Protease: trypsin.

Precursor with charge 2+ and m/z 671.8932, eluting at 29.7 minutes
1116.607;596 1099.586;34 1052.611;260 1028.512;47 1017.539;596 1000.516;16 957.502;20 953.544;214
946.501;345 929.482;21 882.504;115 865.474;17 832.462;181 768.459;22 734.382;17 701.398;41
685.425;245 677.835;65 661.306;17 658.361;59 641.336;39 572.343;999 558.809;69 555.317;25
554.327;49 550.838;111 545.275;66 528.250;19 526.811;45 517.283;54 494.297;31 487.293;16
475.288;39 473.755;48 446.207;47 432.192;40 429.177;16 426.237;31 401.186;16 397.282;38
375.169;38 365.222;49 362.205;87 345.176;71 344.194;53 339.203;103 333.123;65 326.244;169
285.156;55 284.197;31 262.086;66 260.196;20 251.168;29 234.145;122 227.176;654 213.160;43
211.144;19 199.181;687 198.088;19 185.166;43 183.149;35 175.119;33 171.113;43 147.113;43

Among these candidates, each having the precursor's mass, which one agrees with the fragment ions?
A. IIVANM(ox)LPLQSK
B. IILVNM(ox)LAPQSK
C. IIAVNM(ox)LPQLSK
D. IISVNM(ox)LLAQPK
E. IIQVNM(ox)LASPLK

Candidate A.

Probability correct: 0.99
Identified fragments: 147.113 y1, 171.113 int. VA, 183.149 int. LP-CO, 185.166 int. IV-CO, 199.181 a2, 211.144 int. LP, 213.160 int. IV, 227.176 b2, 234.145 y2, 262.086 int. NM(ox), 284.197 int. IVA, 285.156 int. VAN, 326.244 b3, 333.123 int. ANM(ox), 339.203 int. PLQ, 344.194 y3-H2O, 345.176 y3-NH3, 362.205 y3, 375.169 int. NM(ox)L, 397.282 b4, 426.237 int. PLQS, 432.192 int. VANM(ox), 446.207 int. ANM(ox)L, 473.755 y8²⁺, 475.288 y4, 494.297 b5-NH3, 526.811 y10-CH4SO²⁺, 554.327 y5-H2O, 555.317 y5-NH3, 558.809 y10²⁺, 572.343 y5, 641.336 b6-NH3, 658.361 b6, 685.425 y6, 768.459 y7-CH4SO, 832.462 y7, 882.504 y8-CH4SO, 929.482 y8-NH3, 946.501 y8, 953.544 y9-CH4SO, 1000.516 y9-NH3, 1017.539 y9, 1052.611 y10-CH4SO, 1099.586 y10-NH3, 1116.607 y10